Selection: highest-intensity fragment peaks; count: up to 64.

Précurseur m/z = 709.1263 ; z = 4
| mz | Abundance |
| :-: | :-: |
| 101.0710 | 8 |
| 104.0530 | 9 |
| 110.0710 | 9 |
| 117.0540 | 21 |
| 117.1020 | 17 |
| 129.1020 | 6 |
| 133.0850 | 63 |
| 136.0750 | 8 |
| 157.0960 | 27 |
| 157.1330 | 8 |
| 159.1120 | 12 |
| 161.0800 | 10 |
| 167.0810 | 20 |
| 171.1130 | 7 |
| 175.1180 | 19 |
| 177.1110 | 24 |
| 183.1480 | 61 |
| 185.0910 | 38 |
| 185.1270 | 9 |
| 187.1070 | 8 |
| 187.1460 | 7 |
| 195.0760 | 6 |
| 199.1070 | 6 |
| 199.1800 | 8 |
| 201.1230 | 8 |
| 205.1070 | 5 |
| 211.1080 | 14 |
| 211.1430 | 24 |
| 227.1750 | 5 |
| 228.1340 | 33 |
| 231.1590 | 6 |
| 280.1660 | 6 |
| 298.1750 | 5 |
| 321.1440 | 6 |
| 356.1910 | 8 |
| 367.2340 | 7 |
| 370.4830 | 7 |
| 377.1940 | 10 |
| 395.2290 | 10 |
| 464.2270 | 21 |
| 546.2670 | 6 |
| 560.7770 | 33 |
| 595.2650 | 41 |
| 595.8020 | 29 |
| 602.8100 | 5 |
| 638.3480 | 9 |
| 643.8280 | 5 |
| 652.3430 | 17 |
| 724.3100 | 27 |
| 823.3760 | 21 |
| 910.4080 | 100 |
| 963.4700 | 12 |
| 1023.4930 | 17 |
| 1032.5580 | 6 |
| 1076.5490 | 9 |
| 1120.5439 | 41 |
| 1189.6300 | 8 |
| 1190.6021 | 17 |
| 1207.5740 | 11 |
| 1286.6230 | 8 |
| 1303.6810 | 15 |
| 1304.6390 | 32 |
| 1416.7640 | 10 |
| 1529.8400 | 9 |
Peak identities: y_1+ at 175.12; y_3+ at 377.19; y_4+ at 464.23; y_5+ at 595.27; y_6+ at 724.31; y_7+ at 823.38; y_8+ at 910.41; y_9+ at 1023.49; y_10+ at 1120.54; y_10++ at 560.78; y_11+ at 1207.57; y_12+ at 1304.64; b_2+ at 228.13; b_3+ at 356.19; b_11+ at 1190.60; b_11++ at 595.80; b_12+ at 1303.68; b_12++ at 652.34; b_13+ at 1416.76; b_14+ at 1529.84; y_12-H2O+ at 1286.62; b_2-NH3+ at 211.11; b_12-NH3++ at 643.83; internal-GV-CO at 129.10; internal-GV at 157.10; internal-AL-CO at 157.13; internal-SV-CO at 159.11; internal-PS-H2O at 167.08; internal-LP-CO at 183.15; internal-PS at 185.09; internal-AL at 185.13; internal-SV at 187.11; internal-LL-CO at 199.18; internal-IS at 201.12; internal-LP at 211.14; internal-LL at 227.18; internal-LPS-H2O at 280.17; internal-LPS at 298.18; internal-LPSP at 395.23; Q immonium at 101.07; M immonium at 104.05; H immonium at 110.07
Call: VQQMIHPGVEALLLPSPISVEMSAMR - 0.99
Chemical formula: C124H209N33O36S3
Theoretical neutral mass: 2832.4700 Da
Mass error: +2.1 ppm
Share of listed intensity explained: 76%
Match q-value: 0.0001
Precursor neutral mass: 2832.476 Da
Residues whose order the peaks leave open: V1-Q2, M4-A11, A24-M25

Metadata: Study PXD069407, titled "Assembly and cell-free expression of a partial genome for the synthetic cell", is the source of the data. Sample details: material: cell-free expression reaction (PURE system); time: 16 h at 37 °C; extract: tryptic digest. The peptides come from proteins digested with trypsin. The data come from Q Exactive.